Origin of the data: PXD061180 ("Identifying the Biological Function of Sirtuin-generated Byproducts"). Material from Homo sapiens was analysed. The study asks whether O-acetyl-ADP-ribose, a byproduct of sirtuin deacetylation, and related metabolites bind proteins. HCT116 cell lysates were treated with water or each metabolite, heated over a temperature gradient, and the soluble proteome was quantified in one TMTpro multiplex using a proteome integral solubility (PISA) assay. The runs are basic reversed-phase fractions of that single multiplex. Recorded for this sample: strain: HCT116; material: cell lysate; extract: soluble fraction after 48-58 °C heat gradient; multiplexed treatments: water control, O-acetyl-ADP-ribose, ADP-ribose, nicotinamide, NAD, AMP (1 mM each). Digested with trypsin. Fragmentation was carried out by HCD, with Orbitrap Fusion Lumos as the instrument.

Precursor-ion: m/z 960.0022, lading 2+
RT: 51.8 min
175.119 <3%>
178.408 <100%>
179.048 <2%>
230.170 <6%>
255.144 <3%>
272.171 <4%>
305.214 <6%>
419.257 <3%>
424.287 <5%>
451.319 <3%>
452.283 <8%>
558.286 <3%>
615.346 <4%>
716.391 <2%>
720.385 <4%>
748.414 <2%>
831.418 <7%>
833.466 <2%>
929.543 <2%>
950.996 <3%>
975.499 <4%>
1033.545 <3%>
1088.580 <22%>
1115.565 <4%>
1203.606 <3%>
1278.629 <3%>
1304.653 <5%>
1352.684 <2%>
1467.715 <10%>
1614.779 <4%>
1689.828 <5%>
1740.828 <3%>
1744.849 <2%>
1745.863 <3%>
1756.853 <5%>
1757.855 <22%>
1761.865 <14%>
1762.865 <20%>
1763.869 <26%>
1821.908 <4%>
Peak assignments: 175.12 (y1); 272.17 (y2); 975.50 (y8); 1088.58 (y9); 1203.61 (y10); 1304.65 (y11); 1467.72 (y12); 452.28 (b1); 615.35 (b2); 716.39 (b3); 831.42 (b4); 1115.57 (b7); 1278.63 (b8); 255.14 (y2-NH3); 424.29 (a1); 951.00 (parent-H2O++); 305.21 (cleaved tag)
Proposed peptide: [TMTpro]-FYTDLNGYQIQPR (99%)
Mods: a TMTpro tag on the N-terminus
Calculated monoisotopic mass: 1917.9910 Da
Precursor error: -0.6 ppm
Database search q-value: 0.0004
Protein match: Alpha-mannosidase 2 (MAN2A1, Q16706)
Position in protein: 892-904
Neutral mass: 1917.990 Da
Order not shown by the fragments: N6-G7, Q9-Q11